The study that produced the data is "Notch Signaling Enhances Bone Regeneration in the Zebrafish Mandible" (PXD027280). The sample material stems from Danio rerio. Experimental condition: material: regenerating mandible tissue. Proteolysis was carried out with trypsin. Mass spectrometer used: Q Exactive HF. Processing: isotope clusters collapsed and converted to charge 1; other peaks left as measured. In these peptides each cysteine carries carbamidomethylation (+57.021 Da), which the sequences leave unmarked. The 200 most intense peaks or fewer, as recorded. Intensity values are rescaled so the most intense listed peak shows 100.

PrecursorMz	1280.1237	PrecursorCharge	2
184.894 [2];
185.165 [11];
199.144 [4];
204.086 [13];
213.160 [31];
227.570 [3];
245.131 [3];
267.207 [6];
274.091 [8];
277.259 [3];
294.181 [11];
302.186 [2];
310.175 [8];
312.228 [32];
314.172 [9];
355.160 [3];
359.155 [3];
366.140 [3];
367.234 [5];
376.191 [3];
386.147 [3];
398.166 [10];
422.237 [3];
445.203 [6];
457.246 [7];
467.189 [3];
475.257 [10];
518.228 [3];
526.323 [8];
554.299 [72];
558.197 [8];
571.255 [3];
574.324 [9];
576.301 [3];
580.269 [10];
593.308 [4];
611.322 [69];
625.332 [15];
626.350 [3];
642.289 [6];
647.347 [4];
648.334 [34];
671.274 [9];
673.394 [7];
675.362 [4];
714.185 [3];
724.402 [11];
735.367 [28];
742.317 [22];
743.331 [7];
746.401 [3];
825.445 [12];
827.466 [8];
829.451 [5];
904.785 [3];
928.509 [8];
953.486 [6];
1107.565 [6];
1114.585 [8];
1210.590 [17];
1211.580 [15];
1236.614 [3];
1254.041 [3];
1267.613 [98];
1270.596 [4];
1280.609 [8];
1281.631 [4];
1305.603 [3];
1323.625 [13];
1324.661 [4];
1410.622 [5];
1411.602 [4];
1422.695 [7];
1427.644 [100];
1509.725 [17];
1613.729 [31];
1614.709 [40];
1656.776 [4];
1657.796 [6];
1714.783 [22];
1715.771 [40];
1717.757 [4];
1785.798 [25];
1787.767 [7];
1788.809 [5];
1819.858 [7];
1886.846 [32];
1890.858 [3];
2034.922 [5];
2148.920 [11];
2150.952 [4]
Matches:
  LVVVDFTATWCGPCQTIGPYFK, 0.98
Formula: C119H175N27O32S2
Explained intensity: 57%
Cleavages seen: 17 of 21
Protein match: Thioredoxin (txnb, Q6DGI6)
Species: Danio rerio
Neutral mass: 2558.233 Da
Peak identities:
y2 294.181
y3 457.246
y4 554.299
y5 611.322
y6 724.402
y7 825.445
y10 1210.590
y11 1267.613
y12 1427.644
y13 1613.729
y14 1714.783
y15 1785.798
y16 1886.846
y18 2148.920
b2 213.160
b3 312.228
b5 526.323
b6 673.394
y12-NH3 1410.622
b8-H2O 827.466
b9-H2O 928.509
b10-H2O 1114.585
b15-NH3 1717.757
a2 185.165
int. VV 199.144
int. VVD 314.172
int. PCQ 386.147